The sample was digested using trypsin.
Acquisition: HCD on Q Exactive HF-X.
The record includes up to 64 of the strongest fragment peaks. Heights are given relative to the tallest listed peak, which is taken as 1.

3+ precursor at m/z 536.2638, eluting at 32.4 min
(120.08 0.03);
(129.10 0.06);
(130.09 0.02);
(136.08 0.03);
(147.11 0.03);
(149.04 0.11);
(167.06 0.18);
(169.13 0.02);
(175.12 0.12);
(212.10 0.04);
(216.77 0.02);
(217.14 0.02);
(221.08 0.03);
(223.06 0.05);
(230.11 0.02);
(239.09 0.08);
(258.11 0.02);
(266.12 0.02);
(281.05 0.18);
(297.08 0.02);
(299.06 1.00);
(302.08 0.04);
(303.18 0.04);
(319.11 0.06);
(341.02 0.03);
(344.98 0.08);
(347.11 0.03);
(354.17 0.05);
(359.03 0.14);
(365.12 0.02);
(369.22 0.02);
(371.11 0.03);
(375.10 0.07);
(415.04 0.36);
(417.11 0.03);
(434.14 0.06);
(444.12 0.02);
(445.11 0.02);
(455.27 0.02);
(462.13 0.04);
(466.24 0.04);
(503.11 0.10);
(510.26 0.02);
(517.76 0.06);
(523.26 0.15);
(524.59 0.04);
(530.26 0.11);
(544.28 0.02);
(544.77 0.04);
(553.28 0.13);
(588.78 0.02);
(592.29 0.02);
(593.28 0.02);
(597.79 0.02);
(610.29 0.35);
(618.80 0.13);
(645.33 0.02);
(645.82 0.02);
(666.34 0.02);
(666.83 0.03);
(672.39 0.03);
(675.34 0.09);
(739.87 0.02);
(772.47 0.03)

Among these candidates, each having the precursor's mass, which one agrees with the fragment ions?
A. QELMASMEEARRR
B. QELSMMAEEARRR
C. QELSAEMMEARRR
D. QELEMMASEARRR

A, namely QELMASMEEARRR.

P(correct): 0.99
Assignments: 175.12 -> y1 +R | 517.76 -> y8 2+ | 553.28 -> y9 2+ +A | 618.80 -> y10 2+ +M | 675.34 -> y11 2+ +L | 739.87 -> y12 2+ +E | 258.11 -> b2 +QE | 544.28 -> y9-H2O 2+ | 544.77 -> y9-NH3 2+ | 666.34 -> y11-H2O 2+ | 666.83 -> y11-NH3 2+ | 354.17 -> b3-NH3 | 230.11 -> a2 | 530.26 -> precursor-H2O 3+